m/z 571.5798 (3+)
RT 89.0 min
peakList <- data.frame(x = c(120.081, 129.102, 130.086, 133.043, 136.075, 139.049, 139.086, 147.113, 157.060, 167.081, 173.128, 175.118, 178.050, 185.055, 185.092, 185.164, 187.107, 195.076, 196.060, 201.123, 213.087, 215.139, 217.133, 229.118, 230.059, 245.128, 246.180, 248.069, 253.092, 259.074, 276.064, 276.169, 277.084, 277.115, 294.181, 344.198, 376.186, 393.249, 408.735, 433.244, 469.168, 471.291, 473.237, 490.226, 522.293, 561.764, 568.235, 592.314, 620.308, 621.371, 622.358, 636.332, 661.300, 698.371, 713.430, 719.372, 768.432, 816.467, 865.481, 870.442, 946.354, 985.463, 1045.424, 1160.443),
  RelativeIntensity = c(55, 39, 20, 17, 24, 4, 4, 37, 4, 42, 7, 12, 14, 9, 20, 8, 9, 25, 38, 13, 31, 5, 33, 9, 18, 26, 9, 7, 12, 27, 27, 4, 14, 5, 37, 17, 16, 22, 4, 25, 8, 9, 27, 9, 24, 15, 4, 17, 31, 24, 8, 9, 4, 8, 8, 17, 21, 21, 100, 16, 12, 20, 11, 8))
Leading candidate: C(cam)DVTDHN(deam)SFENVFK
P(correct): 98%
Modified residues: carbamidomethylation on C1 and deamidation on N7
Chemical formula: C73H105N19O27S
Calculated monoisotopic mass: 1711.7148 Da
Precursor mass error: +1.6 ppm
Intensity explained: 29%
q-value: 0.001
Ions assigned: Imm-F = 120.081, y1-H2O = 129.102, y1-NH3 = 130.086, a1 = 133.043, y1 = 147.113, a2 = 248.069, b2 = 276.064, y2-H2O = 276.169, y2 = 294.181, y3 = 393.249, int(TDHN(deam)) = 469.168, int(FENV) = 490.226, y9^2 = 561.764, y5 = 636.332, y7 = 870.442, y8 = 985.463

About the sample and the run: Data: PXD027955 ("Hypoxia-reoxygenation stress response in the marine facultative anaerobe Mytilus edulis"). Organism of origin: Mytilus edulis. Sample conditions: material: digestive gland mitochondria; extract: phosphoprotein enrichment; treatment: hypoxia-reoxygenation (10 min anoxia, 15 min reoxygenation). Protein cleavage by trypsin. Spectrometer: Q Exactive.